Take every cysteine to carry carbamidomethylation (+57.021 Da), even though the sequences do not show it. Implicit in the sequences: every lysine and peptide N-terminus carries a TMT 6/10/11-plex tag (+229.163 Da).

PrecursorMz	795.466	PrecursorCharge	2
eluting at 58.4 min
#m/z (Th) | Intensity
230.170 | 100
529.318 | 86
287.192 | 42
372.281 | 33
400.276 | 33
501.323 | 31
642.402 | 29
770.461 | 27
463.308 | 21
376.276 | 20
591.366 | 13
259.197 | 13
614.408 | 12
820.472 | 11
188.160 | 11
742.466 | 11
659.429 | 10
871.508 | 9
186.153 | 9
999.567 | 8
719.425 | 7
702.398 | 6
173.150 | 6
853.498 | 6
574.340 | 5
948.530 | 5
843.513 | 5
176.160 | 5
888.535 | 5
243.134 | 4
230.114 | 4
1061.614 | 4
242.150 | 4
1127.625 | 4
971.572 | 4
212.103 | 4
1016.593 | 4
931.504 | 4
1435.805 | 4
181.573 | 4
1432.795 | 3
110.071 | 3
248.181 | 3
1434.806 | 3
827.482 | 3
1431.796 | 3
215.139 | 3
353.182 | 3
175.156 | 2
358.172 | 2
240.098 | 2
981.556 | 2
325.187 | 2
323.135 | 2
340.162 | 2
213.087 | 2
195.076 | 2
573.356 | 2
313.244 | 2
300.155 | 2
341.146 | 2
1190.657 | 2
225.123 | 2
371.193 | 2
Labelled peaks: 376.28 = y1, 463.31 = y2, 591.37 = y3, 719.43 = y4, 820.47 = y5, 948.53 = y6, 1061.61 = y7, 1190.66 = y8, 287.19 = b1, 400.28 = b2, 529.32 = b3, 642.40 = b4, 770.46 = b5, 871.51 = b6, 999.57 = b7, 1127.63 = b8, 573.36 = y3-18, 574.34 = y3-17, 702.40 = y4-17, 931.50 = y6-17, 853.50 = b6-18, 981.56 = b7-18, 259.20 = a1, 372.28 = a2, 501.32 = a3, 614.41 = a4, 742.47 = a5, 843.51 = a6, 971.57 = a7, 212.10 = int QT-18, 215.14 = int LE-28, 225.12 = int LE-18, 230.11 = int QT, 242.15 = int LQ, 243.13 = int LE, 340.16 = int QTQ-18, 353.18 = int ELQ-18, 358.17 = int QTQ, 371.19 = int ELQ, 230.17 = whole tag
Best candidate: GLELQTQQSK
ID confidence: firm
Calculated monoisotopic mass: 1588.9190 Da; Matched intensity: 86%; Cleavages seen: 9 of 9; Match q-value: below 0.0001; From protein: Presequence protease, mitochondrial (Pitrm1, Q8K411); Organism: Mus musculus; Measured neutral mass: 1588.917 Da

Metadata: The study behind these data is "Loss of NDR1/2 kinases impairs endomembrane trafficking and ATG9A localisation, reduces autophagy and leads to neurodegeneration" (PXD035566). In terms of species, the sample is from Mus musculus. Proteins were digested with trypsin. Instrument used: Orbitrap Eclipse. Fragmentation used: HCD.